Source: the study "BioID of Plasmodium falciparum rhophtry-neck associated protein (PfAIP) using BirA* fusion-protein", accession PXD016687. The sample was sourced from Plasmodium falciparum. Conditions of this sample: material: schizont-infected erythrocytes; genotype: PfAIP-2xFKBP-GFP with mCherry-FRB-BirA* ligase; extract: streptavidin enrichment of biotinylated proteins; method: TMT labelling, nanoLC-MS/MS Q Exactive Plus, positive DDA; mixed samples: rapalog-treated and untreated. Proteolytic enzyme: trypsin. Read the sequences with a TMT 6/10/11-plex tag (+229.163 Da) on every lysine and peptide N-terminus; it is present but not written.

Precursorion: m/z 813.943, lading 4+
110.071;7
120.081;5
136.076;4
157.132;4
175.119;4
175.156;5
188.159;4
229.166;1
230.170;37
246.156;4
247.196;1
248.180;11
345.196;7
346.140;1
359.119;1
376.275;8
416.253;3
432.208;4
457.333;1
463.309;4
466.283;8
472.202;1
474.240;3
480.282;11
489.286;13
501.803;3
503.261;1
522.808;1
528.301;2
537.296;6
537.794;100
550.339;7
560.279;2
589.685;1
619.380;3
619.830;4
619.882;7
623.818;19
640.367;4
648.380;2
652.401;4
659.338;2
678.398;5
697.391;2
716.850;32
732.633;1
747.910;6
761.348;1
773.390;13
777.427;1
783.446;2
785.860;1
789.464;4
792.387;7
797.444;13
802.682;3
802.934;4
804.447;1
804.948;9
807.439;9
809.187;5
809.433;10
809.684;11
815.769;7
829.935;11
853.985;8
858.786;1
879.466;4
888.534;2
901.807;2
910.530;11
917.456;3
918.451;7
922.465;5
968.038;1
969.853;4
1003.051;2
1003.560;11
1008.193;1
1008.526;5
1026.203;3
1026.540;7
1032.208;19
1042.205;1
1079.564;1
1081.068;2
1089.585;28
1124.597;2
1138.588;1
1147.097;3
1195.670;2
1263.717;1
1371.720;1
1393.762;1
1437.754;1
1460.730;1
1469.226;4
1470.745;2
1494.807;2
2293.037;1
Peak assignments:
| m/z | ion |
|---|---|
| 376.275 | y1 +K |
| 463.309 | y2 +S |
| 550.339 | y3 +S |
| 678.398 | y4 +Q |
| 807.439 | y5 +E |
| 922.465 | y6 +D |
| 640.367 | y7²⁺ +K |
| 1393.762 | y8 +N |
| 697.391 | y8²⁺ |
| 1494.807 | y9 +T |
| 747.910 | y9²⁺ |
| 797.444 | y10²⁺ +V |
| 853.985 | y11²⁺ +I |
| 910.530 | y12²⁺ +I |
| 968.038 | y13²⁺ +D |
| 1003.560 | y14²⁺ +A |
| 1089.585 | y16²⁺ +GD |
| 1147.097 | y17²⁺ +N(+0.98) |
| 969.853 | y20³⁺ +EKQ |
| 345.196 | b1 +D |
| 474.240 | b2 +E |
| 416.253 | b3²⁺ +K |
| 480.282 | b4²⁺ +Q |
| 537.794 | b5²⁺ +N(+0.98) |
| 623.818 | b7²⁺ +GD |
| 659.338 | b8²⁺ +A |
| 716.850 | b9²⁺ +D |
| 773.390 | b10²⁺ +I |
| 829.935 | b11²⁺ +I |
| 879.466 | b12²⁺ +V |
| 777.427 | b15³⁺ +TNK |
| 815.769 | b16³⁺ +D |
| 858.786 | b17³⁺ +E |
| 1081.068 | y16-NH3²⁺ |
| 1138.588 | y17-NH3²⁺ |
| 809.187 | precursor-H2O⁴⁺ |
| 809.433 | precursor-NH3⁴⁺ |
| 359.119 | int(N(+0.98)GDA) |
| 230.170 | tag ion |
| 809.684 | precursor-NH3⁴⁺ 13C |
Proposed sequence: DEKQN(+0.98)GDADIIVTNKDEQSSK picked at isotope +1 (prob. 0.90)
Mods: deamidation on N5
Elemental formula: C126[13C]16H235N31[15N]4O50
Source protein: RNA helicase (PF3D7_1459000, Q8IKP1)
Position in protein: 13-33
Taxon: Plasmodium falciparum
Measured neutral mass: 3251.743 Da (M+1 peak)